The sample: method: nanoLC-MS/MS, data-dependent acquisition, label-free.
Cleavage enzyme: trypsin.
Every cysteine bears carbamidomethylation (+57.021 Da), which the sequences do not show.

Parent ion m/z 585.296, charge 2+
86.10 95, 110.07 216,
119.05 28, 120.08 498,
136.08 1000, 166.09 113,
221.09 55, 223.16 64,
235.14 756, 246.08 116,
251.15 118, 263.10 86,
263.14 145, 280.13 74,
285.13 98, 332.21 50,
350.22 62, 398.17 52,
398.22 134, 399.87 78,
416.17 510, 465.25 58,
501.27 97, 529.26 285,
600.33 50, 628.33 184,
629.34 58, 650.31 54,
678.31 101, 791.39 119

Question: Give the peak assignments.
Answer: y1+ +F = 166.09, y2+ +N = 280.13, y5+ +HLV = 629.34, b2+ +YV = 263.14, b5+ +MFH = 678.31, b6+ +L = 791.39, y2-NH3+ = 263.10, a2+ = 235.14, a5+ = 650.31, int(HL-CO) = 223.16, int(HL) = 251.15, int(FH) = 285.13, int(HLV) = 350.22, int(FHL) = 398.22, int(MFH) = 416.17, int(MFHL) = 529.26, immonium L/I = 86.10, immonium H = 110.07, immonium F = 120.08, immonium Y = 136.08

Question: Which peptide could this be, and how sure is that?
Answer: YVMFHLVNF 99%

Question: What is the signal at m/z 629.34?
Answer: m/z 629.34 is labelled y5+, which refers to the last 5 residues (HLVNF), charge 1+.

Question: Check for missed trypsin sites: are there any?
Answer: No, none.

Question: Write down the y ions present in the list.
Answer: y1, y2 and y5.